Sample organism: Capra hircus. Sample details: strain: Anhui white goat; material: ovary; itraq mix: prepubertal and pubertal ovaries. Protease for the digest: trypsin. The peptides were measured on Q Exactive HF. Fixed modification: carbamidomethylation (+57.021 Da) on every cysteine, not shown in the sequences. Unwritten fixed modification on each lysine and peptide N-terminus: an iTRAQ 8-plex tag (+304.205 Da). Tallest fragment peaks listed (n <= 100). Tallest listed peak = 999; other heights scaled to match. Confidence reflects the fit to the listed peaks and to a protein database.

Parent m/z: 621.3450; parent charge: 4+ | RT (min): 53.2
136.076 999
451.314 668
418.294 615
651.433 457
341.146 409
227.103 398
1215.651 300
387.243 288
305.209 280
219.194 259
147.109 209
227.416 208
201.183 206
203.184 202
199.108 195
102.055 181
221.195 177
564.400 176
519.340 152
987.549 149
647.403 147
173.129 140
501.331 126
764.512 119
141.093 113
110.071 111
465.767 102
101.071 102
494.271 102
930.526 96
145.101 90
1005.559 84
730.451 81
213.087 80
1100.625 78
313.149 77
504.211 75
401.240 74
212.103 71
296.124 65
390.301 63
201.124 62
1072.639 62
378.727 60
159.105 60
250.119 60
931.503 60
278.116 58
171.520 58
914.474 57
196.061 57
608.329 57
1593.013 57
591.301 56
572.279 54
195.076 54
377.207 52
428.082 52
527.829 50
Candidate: ITQT(-h2o)AEGLDPENYLSIK, probability 85%
Calculated mass: 2481.3576 Da
Error: -2.7 ppm
Share of listed intensity explained: 66%
Bond coverage: 12 of 16
Precursor neutral mass: 2481.351 Da
Stretches of unproven order: A5-E6, P10-Y13
Annotation: y1 at 451.314; y2 at 564.400; y3 at 651.433; y4 at 764.512; b1 at 418.294; b2 at 519.340; b3 at 647.403; b4 at 730.451; b6 at 930.526; b7 at 987.549; b8 at 1100.625; b9 at 1215.651; b2-H2O at 501.331; a1 at 390.301; internal-LS-CO at 173.129; internal-PE-CO at 199.108; internal-LS at 201.124; internal-QT(-h2o) at 212.103; internal-DP at 213.087; internal-PE at 227.103; internal-TQT(-h2o) at 313.149; internal-PEN at 341.146; internal-PENY at 504.211; immonium Q at 101.071; immonium E at 102.055; immonium Y at 136.076; whole tag at 305.209